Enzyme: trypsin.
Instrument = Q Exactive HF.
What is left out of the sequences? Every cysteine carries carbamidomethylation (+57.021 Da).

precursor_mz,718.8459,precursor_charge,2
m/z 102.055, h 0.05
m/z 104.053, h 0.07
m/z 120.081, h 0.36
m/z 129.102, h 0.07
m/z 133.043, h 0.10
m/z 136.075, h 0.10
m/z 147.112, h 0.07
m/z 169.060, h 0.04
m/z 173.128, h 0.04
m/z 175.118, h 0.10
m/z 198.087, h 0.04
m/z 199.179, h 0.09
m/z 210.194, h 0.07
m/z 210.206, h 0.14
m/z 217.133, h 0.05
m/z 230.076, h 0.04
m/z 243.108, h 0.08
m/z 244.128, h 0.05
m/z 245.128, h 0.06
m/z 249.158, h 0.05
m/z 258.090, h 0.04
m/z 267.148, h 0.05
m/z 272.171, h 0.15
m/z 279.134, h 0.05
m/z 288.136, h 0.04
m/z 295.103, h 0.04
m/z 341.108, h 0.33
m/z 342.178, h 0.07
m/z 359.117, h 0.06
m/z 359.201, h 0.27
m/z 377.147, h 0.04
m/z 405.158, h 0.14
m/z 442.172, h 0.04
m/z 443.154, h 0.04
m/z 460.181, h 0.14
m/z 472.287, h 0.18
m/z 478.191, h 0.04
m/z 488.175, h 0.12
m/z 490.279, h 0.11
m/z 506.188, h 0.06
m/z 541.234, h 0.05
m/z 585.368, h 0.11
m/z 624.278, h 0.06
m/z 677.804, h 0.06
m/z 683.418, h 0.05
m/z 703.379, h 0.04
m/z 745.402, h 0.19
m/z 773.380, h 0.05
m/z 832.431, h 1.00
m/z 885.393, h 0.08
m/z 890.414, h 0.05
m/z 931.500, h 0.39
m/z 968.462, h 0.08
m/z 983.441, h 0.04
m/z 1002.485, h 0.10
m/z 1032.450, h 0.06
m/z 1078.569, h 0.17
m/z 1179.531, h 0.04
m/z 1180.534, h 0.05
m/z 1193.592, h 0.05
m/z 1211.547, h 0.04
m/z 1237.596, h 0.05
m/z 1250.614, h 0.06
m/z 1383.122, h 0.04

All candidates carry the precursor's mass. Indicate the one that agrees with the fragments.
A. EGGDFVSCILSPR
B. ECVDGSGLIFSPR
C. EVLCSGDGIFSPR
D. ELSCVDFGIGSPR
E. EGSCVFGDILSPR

A.

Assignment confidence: 0.99
What each peak is: y7 832.431 | y8 931.500 | immonium F 120.081 | b4-H2O 341.108 | y3 359.201 | y6 745.402 | y4 472.287 | y9 1078.569 | y2 272.171 | b5-H2O 488.175 | y5 585.368 | immonium C(cam) 133.043 | y1 175.118 | y3-NH3 342.178 | b5 506.188 | y11 1250.614 | b4 359.117 | y10 1193.592 | a1 102.055 | internal GGD 230.076 | a5 478.191 | b2-H2O 169.060 | internal GGDF 377.147